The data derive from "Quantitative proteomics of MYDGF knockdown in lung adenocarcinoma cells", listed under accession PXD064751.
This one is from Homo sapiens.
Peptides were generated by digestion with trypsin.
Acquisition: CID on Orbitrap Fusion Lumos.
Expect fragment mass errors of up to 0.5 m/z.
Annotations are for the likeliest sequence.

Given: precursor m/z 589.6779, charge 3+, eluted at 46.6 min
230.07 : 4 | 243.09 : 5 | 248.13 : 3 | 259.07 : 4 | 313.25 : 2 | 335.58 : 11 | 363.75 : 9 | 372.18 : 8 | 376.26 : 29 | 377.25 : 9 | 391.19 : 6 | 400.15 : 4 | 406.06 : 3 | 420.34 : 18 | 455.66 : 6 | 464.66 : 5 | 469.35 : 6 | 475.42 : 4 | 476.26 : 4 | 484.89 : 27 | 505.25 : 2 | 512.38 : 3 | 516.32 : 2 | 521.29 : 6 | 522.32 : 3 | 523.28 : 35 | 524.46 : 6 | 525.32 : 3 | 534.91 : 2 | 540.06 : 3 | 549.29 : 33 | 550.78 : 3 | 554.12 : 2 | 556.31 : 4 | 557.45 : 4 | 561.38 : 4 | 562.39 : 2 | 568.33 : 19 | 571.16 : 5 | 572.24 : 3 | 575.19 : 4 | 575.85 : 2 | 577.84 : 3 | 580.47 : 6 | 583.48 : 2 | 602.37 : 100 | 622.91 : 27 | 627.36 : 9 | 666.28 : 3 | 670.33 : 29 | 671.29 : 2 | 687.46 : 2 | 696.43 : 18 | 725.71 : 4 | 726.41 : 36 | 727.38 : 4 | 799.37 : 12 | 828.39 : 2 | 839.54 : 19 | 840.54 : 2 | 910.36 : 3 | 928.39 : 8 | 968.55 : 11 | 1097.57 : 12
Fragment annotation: 376.26 y1, 523.28 y2, 670.33 y3, 335.58 y3++, 799.37 y4, 400.15 y4++, 928.39 y5, 464.66 y5++, 521.29 y6++, 556.31 b3, 627.36 b4, 726.41 b5, 363.75 b5++, 839.54 b6, 420.34 b6++, 968.55 b7, 484.89 b7++, 1097.57 b8, 549.29 b8++, 622.91 b9++, 696.43 b10++, 505.25 y2-H2O, 910.36 y5-H2O, 377.25 y1 iso1, 524.46 y2 iso1, 671.29 y3 iso1, 727.38 b5 iso1, 840.54 b6 iso1
Match: (tmt)-NVIAVLEEFM(ox)K(tmt)
Certainty: near certain, 99%
Monoisotopic mass: 1766.0054 Da | Bond coverage: 8 of 10 | Taxon: Homo sapiens | Order taken from the database: N1-I3